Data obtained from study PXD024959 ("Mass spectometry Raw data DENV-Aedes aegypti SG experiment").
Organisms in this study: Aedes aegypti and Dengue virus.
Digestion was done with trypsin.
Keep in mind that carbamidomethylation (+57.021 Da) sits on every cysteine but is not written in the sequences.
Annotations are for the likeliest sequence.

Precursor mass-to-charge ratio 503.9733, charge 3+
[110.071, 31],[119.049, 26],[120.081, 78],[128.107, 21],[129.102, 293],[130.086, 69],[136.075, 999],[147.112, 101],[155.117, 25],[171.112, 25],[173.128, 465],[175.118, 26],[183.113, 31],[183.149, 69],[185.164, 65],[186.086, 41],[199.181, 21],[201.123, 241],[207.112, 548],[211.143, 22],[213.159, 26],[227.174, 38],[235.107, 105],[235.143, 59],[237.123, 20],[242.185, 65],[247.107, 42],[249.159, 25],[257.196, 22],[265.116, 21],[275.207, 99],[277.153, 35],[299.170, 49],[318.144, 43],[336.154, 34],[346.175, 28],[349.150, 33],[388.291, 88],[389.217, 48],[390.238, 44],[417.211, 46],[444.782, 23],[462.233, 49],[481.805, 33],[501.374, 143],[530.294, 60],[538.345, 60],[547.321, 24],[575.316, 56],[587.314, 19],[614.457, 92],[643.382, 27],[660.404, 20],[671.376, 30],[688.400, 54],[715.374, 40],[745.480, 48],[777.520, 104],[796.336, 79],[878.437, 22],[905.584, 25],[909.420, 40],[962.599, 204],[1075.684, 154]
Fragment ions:
* 147.112 = y1 +K
* 275.207 = y2 +K
* 388.291 = y3 +L
* 501.374 = y4 +L
* 614.457 = y5 +L
* 777.520 = y6 +Y
* 905.584 = y7 +Q
* 962.599 = y8 +G
* 481.805 = y8^2
* 1075.684 = y9 +L
* 538.345 = y9^2
* 235.107 = b2 +AY
* 336.154 = b3 +T
* 129.102 = y1-H2O
* 130.086 = y1-NH3
* 257.196 = y2-H2O
* 444.782 = y7-NH3^2
* 318.144 = b3-H2O
* 417.211 = b4-H2O
* 530.294 = b5-H2O
* 587.314 = b6-H2O
* 715.374 = b7-H2O
* 878.437 = b8-H2O
* 207.112 = a2
* 171.112 = LG internal
* 173.128 = TV-CO internal
* 183.113 = TV-H2O internal
* 185.164 = VL-CO internal
* 186.086 = GQ internal
* 199.181 = LL-CO internal
* 201.123 = TV internal
* 213.159 = VL internal
* 227.174 = LL internal
* 237.123 = YT-CO internal
* 242.185 = LK internal
* 247.107 = YT-H2O internal
* 249.159 = YL-CO internal
* 265.116 = YT internal
* 277.153 = YL internal
* 299.170 = LGQ internal
* 349.150 = GQY internal
* 390.238 = YLL internal
* 462.233 = LGQY internal
* 136.075 = imm(Y)
Candidate sequences:
1) AYTVLGQYLLLKK (prob. 99%)
Mods: none | Monoisotopic mass: 1508.8967 Da | Precursor error: +0.9 ppm | Backbone bonds with an ion: 11 of 12 | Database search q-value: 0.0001 | From protein: Barrier-to-autointegration factor-like protein (AaeL_AAEL008692, Q16Y17) | Residues: 43-55